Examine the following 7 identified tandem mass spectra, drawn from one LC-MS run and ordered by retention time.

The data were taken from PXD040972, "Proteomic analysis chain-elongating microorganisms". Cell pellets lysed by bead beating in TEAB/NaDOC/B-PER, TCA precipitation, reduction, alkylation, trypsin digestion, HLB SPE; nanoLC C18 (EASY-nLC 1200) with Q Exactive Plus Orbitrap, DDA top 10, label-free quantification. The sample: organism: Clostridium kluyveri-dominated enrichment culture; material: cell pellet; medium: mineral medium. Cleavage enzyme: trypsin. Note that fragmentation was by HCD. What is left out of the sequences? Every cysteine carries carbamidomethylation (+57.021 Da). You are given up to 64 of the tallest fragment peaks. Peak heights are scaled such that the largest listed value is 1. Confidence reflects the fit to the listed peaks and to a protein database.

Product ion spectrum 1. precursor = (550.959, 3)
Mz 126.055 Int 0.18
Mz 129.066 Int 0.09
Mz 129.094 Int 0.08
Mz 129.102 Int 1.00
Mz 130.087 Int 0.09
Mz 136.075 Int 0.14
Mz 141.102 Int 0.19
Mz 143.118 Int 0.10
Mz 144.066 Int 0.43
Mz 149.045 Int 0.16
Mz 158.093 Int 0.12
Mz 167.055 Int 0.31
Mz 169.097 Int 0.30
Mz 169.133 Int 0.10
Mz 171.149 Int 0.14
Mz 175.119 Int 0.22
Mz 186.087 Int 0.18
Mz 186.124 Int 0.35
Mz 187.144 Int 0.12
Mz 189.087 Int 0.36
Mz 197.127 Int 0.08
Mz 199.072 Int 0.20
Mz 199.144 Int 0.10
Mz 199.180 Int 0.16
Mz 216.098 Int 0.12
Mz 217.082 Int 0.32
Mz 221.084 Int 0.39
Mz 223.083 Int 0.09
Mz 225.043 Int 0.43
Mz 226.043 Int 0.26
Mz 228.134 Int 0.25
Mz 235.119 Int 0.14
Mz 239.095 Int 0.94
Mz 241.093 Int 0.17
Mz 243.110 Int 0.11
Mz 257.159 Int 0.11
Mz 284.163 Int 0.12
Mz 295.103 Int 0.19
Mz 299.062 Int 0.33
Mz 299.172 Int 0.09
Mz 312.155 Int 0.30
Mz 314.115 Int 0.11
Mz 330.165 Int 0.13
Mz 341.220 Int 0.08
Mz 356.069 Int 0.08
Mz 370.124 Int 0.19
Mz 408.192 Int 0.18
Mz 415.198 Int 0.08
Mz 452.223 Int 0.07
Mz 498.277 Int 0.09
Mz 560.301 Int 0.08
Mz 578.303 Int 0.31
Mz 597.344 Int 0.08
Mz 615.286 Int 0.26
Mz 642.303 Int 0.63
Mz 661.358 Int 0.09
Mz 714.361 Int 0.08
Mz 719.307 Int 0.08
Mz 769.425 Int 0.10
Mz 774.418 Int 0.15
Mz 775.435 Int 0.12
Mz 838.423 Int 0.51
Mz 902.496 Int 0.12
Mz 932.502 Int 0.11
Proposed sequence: DTILNAGKPVPHM[Oxidation]NK
Confidence: 90%
Monoisotopic mass: 1649.8559 Da
Matched intensity: 34%
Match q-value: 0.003
Peak annotations: 129.102 is y_1-H2O+; 130.087 is y_1-NH3+; 189.087 is a_2+; 199.072 is b_2-H2O+; 217.082 is b_2+; 243.110 is internal-NAG; 257.159 is internal-AGK; 299.172 is internal-LNA; 312.155 is b_3-H2O+; 330.165 is b_3+; 341.220 is internal-ILN; 408.192 is y_3+; 578.303 is y_5-CH4SO+; 642.303 is y_5+; 661.358 is y_12++; 838.423 is y_7+

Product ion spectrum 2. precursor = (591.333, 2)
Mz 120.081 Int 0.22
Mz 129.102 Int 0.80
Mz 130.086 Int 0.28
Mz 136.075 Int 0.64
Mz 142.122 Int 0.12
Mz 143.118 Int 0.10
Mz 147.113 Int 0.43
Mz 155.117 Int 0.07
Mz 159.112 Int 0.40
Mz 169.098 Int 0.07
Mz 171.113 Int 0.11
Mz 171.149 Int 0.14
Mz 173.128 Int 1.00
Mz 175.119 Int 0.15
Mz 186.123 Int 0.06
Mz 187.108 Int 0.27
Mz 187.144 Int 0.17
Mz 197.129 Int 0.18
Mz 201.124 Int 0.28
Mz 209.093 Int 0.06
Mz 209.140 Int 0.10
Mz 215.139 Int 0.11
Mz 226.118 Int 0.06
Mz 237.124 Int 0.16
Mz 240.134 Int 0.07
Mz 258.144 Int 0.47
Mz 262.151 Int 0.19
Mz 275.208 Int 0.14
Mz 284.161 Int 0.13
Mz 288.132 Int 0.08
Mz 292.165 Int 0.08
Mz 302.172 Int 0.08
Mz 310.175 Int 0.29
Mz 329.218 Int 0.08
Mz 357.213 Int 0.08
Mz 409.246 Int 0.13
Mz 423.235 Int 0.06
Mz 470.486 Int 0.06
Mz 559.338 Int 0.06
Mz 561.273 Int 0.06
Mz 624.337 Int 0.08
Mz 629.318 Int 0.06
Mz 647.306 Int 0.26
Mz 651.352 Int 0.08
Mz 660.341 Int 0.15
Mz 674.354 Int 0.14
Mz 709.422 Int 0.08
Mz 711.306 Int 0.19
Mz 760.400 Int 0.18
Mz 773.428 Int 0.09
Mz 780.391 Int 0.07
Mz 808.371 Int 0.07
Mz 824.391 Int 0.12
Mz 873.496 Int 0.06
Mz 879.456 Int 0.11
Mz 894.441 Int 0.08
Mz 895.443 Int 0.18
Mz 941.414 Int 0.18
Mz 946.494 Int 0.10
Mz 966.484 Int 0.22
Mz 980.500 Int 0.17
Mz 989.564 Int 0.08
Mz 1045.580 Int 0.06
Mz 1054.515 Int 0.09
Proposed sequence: KGEVM[Oxidation]IVVYK
Confidence: 99%
Monoisotopic mass: 1180.6526 Da
Matched intensity: 30%
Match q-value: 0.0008
Peak annotations: 129.102 is y_1-H2O+; 130.086 is y_1-NH3+; 136.075 is Y immonium; 147.113 is y_1+; 169.098 is b_2-NH3+; 186.123 is b_2+; 292.165 is y_2-H2O+; 310.175 is y_2+; 409.246 is y_3+; 559.338 is precursor-CH4SO++; 561.273 is b_5+; 674.354 is b_6+; 709.422 is b_7-CH4SO+; 773.428 is b_7+; 989.564 is y_9-CH4SO+

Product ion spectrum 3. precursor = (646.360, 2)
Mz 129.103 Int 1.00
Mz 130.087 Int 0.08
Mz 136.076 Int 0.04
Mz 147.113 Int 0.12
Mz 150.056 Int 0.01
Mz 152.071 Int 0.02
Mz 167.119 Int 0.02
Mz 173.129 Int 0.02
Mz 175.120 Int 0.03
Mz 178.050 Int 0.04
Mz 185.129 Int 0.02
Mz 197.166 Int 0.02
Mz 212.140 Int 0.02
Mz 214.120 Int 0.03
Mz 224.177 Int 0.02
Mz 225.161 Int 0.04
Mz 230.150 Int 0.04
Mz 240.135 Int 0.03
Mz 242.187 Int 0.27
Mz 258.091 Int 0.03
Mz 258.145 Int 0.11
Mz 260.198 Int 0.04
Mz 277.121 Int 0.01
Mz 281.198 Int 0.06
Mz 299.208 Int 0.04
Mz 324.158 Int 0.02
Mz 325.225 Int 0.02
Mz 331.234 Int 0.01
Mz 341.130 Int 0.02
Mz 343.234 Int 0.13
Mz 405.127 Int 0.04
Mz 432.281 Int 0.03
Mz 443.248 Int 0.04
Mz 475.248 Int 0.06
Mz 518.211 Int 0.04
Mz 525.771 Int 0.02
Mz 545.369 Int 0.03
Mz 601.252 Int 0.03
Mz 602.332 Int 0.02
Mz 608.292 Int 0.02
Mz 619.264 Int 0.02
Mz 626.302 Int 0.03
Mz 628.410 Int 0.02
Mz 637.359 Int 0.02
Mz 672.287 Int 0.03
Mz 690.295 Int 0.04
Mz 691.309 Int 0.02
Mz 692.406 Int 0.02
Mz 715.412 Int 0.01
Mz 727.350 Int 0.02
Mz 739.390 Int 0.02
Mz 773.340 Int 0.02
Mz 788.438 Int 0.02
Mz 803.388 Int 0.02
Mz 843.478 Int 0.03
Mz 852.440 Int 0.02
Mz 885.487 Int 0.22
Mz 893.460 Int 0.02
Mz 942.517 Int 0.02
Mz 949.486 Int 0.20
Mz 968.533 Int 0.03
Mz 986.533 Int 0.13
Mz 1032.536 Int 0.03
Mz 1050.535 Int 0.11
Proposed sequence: IKTPCM[Oxidation]LTAIK
Confidence: 99%
Monoisotopic mass: 1290.7040 Da
Matched intensity: 74%
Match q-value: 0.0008
Peak annotations: 129.103 is y_1-H2O+; 130.087 is y_1-NH3+; 147.113 is y_1+; 224.177 is b_2-H2O+; 225.161 is b_2-NH3+; 242.187 is b_2+; 260.198 is y_2+; 325.225 is b_3-H2O+; 331.234 is y_3+; 343.234 is b_3+; 405.127 is internal-PCM[Oxidation]; 432.281 is y_4+; 443.248 is y_8-CH4SO++; 475.248 is y_8++; 518.211 is internal-PCM[Oxidation]L; 525.771 is y_9++; 545.369 is y_5+; 637.359 is precursor-H2O++; 690.295 is internal-PCM[Oxidation]LTA; 692.406 is y_6+; 788.438 is y_7-CH4SO+; 852.440 is y_7+; 885.487 is y_8-CH4SO+; 949.486 is y_8+; 968.533 is b_9-CH4SO+; 986.533 is y_9-CH4SO+; 1050.535 is y_9+

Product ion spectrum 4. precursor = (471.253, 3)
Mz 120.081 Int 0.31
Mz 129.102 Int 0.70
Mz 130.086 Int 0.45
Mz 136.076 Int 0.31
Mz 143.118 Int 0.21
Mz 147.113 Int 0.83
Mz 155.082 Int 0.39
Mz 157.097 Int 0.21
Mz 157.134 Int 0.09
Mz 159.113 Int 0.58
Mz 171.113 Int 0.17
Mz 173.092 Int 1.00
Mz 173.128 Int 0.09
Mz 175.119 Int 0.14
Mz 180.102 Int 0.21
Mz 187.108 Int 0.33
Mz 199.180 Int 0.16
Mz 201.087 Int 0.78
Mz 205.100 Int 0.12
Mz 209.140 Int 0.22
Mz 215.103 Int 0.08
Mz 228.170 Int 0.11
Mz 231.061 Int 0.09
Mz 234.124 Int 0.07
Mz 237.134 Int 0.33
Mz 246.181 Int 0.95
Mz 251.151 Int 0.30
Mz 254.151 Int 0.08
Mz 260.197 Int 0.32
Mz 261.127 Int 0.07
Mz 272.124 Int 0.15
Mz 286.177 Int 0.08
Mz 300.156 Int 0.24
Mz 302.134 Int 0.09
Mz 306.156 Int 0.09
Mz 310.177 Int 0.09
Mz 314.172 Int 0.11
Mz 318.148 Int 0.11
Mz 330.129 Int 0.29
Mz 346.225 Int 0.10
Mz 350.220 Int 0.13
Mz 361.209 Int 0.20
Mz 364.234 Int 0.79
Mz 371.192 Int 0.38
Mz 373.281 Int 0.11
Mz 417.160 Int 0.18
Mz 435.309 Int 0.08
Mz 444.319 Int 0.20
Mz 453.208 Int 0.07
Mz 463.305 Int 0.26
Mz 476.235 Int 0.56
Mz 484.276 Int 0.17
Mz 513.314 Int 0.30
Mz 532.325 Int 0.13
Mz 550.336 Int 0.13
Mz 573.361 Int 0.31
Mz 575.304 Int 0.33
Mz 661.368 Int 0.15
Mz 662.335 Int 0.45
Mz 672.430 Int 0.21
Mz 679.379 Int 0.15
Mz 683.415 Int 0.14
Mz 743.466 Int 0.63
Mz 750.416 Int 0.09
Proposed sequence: LLHVSEASVDDVK
Confidence: 98%
Monoisotopic mass: 1410.7355 Da
Matched intensity: 43%
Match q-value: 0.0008
Peak annotations: 129.102 is y_1-H2O+; 130.086 is y_1-NH3+; 147.113 is y_1+; 199.180 is a_2+; 228.170 is y_2-H2O+; 246.181 is y_2+; 302.134 is internal-SVD; 330.129 is internal-VDD; 346.225 is b_3-H2O+; 350.220 is internal-LHV; 361.209 is y_3+; 364.234 is b_3+; 417.160 is internal-SVDD; 435.309 is a_4+; 453.208 is internal-HVSE; 463.305 is b_4+; 476.235 is y_4+; 532.325 is b_5-H2O+; 550.336 is b_5+; 575.304 is y_5+; 661.368 is b_6-H2O+; 662.335 is y_6+; 679.379 is b_6+; 750.416 is b_7+

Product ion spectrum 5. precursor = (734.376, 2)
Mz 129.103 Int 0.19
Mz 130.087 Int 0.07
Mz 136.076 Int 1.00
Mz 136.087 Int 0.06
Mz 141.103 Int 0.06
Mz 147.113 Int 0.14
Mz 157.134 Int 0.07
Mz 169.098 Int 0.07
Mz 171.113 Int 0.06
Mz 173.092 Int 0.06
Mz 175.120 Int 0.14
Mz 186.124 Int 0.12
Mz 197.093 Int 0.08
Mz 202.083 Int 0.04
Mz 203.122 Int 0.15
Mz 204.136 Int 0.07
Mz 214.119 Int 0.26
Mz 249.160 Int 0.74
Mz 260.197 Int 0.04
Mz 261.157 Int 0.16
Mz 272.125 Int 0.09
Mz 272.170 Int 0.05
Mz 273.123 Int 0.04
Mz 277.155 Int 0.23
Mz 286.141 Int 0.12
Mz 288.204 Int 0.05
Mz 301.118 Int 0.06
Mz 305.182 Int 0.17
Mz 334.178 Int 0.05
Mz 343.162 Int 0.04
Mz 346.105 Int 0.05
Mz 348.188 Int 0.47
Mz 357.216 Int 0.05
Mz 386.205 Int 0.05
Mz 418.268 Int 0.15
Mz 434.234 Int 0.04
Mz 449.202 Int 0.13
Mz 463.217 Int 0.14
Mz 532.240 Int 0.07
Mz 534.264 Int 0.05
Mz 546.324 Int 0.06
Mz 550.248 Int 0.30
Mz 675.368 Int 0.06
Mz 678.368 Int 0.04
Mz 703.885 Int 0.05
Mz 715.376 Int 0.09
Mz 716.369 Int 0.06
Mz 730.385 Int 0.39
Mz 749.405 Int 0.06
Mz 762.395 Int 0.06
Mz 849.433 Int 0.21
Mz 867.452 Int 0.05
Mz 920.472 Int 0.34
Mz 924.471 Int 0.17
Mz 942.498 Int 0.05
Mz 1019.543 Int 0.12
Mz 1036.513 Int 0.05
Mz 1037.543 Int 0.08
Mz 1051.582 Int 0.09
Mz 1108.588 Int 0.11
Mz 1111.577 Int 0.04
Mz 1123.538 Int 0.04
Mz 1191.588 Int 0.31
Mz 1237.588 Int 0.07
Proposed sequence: YLGDVASSEQIGTK
Confidence: 90%
Monoisotopic mass: 1466.7253 Da
Matched intensity: 50%
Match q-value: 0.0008
Peak annotations: 129.103 is y_1-H2O+; 130.087 is y_1-NH3+; 136.076 is Y immonium; 147.113 is y_1+; 171.113 is internal-LG; 249.160 is a_2+; 272.125 is internal-GDV; 277.155 is b_2+; 286.141 is internal-LGD; 305.182 is y_3+; 334.178 is b_3+; 343.162 is internal-GDVA; 418.268 is y_4+; 449.202 is b_4+; 546.324 is y_5+; 675.368 is y_6+; 762.395 is y_7+; 849.433 is y_8+; 920.472 is y_9+; 1019.543 is y_10+; 1191.588 is y_12+

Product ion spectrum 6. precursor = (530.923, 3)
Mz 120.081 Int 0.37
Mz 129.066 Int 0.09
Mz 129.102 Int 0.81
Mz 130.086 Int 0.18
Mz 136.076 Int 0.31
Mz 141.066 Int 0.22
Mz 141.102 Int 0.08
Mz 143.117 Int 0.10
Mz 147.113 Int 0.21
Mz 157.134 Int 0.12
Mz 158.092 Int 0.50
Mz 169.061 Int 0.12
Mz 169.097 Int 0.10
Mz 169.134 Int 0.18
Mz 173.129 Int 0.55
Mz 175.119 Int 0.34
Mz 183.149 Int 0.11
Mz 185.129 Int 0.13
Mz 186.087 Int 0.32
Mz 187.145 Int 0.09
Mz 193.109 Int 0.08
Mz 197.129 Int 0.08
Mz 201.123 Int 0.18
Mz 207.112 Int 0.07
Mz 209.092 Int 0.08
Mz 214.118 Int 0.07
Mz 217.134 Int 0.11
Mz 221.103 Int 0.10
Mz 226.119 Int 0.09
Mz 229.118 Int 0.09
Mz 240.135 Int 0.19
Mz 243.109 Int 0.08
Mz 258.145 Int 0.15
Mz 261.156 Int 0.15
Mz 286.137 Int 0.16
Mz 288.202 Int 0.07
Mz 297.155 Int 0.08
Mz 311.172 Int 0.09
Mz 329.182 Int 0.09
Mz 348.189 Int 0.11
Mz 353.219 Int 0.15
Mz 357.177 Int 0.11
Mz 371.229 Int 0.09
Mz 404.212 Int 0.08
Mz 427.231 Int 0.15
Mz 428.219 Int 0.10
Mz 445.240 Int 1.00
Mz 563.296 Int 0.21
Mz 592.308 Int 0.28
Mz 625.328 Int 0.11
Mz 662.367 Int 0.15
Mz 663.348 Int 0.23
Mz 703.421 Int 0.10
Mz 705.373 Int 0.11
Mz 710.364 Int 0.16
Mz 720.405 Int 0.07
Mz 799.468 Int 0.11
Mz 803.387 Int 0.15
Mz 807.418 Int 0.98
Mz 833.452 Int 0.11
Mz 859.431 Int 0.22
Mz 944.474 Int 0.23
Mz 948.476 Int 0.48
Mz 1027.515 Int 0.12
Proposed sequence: NAGASVM[Oxidation]HPFGSIMR
Confidence: 99%
Monoisotopic mass: 1589.7443 Da
Matched intensity: 31%
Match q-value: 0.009
Peak annotations: 120.081 is F immonium; 158.092 is a_2+; 169.061 is b_2-NH3+; 175.119 is y_1+; 186.087 is b_2+; 240.135 is internal-ASV-H2O; 243.109 is b_3+; 258.145 is internal-ASV; 404.212 is y_7++; 563.296 is y_5+; 710.364 is y_6+; 807.418 is y_7+; 944.474 is y_8+; 1027.515 is y_9-CH4SO+

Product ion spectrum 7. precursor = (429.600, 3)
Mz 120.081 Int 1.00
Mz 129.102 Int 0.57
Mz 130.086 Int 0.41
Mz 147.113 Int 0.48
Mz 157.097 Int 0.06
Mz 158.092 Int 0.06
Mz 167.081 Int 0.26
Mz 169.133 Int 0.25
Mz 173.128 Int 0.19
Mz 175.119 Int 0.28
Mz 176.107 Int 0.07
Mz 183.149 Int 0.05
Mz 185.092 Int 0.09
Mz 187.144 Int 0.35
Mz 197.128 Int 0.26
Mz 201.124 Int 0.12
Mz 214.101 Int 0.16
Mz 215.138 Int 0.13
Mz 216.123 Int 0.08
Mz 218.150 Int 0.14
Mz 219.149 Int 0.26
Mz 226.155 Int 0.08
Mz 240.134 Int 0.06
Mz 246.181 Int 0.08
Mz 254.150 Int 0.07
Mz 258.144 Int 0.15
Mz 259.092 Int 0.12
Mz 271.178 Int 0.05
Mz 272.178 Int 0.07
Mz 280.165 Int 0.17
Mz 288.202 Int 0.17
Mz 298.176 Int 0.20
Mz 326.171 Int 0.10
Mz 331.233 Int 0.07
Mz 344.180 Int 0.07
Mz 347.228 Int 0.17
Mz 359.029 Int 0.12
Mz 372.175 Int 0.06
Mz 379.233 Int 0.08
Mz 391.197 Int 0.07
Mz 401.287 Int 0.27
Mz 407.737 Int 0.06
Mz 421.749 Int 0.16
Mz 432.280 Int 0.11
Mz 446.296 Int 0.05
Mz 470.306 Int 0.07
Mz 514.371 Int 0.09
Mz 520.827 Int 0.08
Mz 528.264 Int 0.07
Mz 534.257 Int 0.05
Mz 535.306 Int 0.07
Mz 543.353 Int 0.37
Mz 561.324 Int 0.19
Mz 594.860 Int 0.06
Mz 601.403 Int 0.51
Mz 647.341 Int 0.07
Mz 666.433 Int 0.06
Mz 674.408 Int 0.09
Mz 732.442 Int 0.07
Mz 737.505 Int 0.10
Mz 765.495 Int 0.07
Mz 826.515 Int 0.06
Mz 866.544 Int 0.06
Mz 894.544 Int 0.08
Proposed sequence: VFTLVRPVVEK
Confidence: 90%
Monoisotopic mass: 1285.7758 Da
Matched intensity: 31%
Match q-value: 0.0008
Peak annotations: 120.081 is F immonium; 129.102 is y_1-H2O+; 130.086 is y_1-NH3+; 147.113 is y_1+; 219.149 is a_2+; 258.144 is y_2-H2O+; 470.306 is y_8++; 520.827 is y_9++; 826.515 is y_7+; 894.544 is b_8-H2O+